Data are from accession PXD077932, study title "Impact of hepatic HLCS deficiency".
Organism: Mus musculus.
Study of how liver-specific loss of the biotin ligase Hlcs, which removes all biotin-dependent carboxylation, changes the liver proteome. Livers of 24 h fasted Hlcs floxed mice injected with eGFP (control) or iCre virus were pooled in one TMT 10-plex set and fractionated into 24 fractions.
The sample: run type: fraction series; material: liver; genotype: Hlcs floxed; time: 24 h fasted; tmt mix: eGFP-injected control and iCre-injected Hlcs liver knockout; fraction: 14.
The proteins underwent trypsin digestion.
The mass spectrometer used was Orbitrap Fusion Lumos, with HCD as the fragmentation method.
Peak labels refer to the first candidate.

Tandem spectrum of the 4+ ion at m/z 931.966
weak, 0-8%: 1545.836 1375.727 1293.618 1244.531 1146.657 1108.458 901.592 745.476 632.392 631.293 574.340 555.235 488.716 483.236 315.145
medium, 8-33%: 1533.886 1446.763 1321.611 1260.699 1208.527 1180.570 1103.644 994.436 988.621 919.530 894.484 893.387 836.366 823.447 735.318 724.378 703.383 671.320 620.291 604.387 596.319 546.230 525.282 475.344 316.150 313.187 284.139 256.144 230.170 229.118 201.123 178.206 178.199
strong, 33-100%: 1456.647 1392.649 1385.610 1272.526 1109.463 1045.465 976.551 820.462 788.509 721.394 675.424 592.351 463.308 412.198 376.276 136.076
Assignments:
mz,ion
136.076,immonium Y
201.123,int VE-CO
229.118,int VE
230.170,intact tag
256.144,int PW-CO
284.139,int PW
313.187,int QLA
315.145,int WQ
376.276,y1
412.198,int PWQ
463.308,y2
483.236,int APWQ
525.282,int PWQL
574.340,y3-H2O
592.351,y3
596.319,int PWQLA
620.291,b3
671.320,b4-CH4SO
703.383,y4-H2O
721.394,y4
724.378,int PWQLAQ
735.318,b4
820.462,y5
836.366,b5
893.387,b6
919.530,y6
976.551,y7
994.436,b7
1045.465,b8-CH4SO
1109.463,b8
1146.657,y9
1208.527,b9-CH4SO
1244.531,a9
1260.699,y11
1272.526,b9
1321.611,b10-CH4SO
1375.727,y12
1385.610,b10
1392.649,b11-CH4SO
1446.763,y13
1456.647,b11
1545.836,y14
First choice: [TMT6plex]-M[Oxidation]NEDTGTDYLAPWQLAQVADGGGIGVVEESK[TMT6plex]
Estimated probability: 99%
Calculated monoisotopic mass: 3723.8344 Da
Source protein: Prostaglandin reductase 2 (Ptgr2, Q8VDQ1)
Precursor neutral mass: 3723.835 Da